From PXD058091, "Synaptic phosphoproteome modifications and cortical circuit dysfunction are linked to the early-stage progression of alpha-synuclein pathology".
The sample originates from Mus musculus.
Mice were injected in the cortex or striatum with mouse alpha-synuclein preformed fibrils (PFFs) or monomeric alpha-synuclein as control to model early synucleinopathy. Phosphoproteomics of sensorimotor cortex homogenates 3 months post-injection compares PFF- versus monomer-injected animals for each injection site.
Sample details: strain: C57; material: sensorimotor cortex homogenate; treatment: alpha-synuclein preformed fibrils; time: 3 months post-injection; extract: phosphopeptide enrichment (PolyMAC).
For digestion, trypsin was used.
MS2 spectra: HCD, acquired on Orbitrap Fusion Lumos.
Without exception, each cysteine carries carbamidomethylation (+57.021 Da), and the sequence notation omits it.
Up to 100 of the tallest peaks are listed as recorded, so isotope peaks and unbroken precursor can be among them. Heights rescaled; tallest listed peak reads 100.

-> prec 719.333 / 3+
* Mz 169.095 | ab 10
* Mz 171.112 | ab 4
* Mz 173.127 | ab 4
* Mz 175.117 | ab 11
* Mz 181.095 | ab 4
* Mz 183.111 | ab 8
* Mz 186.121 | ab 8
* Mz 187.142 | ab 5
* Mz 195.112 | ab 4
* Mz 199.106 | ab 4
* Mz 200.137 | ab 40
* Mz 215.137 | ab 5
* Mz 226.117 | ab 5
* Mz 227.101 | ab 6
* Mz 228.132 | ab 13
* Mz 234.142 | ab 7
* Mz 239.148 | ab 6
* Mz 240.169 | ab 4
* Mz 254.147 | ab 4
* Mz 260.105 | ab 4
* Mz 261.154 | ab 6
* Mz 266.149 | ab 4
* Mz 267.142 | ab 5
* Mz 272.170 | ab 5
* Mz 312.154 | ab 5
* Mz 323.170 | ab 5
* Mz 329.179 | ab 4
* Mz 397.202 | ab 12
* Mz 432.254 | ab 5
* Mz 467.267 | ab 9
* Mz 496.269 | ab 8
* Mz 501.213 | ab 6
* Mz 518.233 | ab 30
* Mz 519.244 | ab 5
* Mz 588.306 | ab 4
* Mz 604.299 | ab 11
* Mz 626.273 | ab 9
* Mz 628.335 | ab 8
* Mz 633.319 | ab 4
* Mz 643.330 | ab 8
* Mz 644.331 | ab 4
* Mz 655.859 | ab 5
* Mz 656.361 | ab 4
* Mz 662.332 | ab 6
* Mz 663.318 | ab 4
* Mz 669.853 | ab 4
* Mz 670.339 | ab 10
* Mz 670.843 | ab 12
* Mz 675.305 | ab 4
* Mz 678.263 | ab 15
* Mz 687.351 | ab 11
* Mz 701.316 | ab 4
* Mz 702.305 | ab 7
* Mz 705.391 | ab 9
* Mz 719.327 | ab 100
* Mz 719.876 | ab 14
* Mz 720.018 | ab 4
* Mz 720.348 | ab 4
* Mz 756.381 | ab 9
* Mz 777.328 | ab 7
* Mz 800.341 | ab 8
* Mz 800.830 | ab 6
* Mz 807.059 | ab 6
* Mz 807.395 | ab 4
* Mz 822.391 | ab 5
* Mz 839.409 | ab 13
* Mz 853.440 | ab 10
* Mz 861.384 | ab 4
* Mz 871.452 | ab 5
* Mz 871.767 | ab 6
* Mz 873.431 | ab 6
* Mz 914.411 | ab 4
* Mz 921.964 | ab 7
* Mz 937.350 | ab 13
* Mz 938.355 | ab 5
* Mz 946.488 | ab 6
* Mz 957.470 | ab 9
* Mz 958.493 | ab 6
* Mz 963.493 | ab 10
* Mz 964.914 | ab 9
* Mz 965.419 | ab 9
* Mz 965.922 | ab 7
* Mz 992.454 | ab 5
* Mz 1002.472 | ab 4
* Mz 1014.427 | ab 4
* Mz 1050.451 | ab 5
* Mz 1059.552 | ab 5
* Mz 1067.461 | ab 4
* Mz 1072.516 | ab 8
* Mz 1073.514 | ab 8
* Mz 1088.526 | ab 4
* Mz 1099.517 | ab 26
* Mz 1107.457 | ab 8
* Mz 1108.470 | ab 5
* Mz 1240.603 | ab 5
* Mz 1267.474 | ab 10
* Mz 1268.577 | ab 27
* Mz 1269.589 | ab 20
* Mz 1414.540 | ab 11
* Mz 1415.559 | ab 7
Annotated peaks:
200.137 → a2
228.132 → b2
261.154 → y2
312.154 → b3-NH3
329.179 → b3
501.213 → y4-NH3
518.233 → y4
678.263 → y5
719.327 → p+++
777.328 → y6
800.341 → y13++
871.452 → b8-H2O
914.411 → y15++
937.350 → y7
938.355 → y7 M+1
964.914 → y16++
965.419 → y16++ M+1
965.922 → y16++ M+2
1050.451 → y8
1088.526 → b10-H2O
1107.457 → y9
1267.474 → y10
1414.540 → y11
Proposed peptide: NLTDLGKFCGLCVCPCNK - 99%
Modified residues: only the fixed ones | Explained intensity: 37% | Protein match: Synaptosomal-associated protein 25 (Snap25, P60879) | Protein positions: 77-94 | Residues the ladder does not order: N1-L2, D4-L5, G6-K7, P15-C16, N17-K18